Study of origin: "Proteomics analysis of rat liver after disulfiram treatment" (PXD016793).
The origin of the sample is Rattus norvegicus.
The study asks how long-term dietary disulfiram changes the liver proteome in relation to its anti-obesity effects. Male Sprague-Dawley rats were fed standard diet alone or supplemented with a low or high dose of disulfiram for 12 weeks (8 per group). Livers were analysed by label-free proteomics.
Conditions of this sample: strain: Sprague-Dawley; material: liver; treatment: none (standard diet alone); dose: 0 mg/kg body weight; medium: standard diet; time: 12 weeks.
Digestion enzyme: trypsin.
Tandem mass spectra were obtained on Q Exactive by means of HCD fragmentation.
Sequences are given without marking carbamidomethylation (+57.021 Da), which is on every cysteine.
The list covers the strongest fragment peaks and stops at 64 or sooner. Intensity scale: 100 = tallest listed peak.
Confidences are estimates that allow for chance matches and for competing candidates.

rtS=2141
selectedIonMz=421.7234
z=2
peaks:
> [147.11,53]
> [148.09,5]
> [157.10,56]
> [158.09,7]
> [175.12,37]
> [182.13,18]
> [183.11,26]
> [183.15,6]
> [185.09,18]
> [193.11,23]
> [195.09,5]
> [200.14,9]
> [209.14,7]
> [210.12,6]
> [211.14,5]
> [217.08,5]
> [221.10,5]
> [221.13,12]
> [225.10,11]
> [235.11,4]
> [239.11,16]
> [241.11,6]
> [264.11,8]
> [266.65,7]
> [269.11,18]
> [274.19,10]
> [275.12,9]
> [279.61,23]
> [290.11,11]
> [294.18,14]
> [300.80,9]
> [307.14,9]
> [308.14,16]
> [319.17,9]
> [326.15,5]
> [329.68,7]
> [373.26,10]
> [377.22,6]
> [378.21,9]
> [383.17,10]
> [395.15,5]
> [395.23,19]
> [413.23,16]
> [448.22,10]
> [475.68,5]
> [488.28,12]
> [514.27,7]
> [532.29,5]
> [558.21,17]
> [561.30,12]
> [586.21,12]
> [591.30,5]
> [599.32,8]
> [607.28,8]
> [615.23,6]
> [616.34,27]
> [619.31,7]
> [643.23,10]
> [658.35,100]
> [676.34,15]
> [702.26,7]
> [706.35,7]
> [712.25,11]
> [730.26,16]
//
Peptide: SPPLEGSR (confident, 99%)
Mass error: +3.4 ppm | Explained intensity: 33% | Bonds covered: 6 of 7 | Specificity: one end was not made by the enzyme | Order taken from the database: G6-S7
Peak annotations: {"a2+": 157.10, "y1-NH3+": 158.09, "y1+": 175.12, "b2+": 185.09, "y3+": 319.17, "y6++": 329.68, "b4-H2O+": 377.22, "y7++": 378.21, "b4+": 395.23, "y4+": 448.22, "y5+": 561.30, "y6+": 658.35}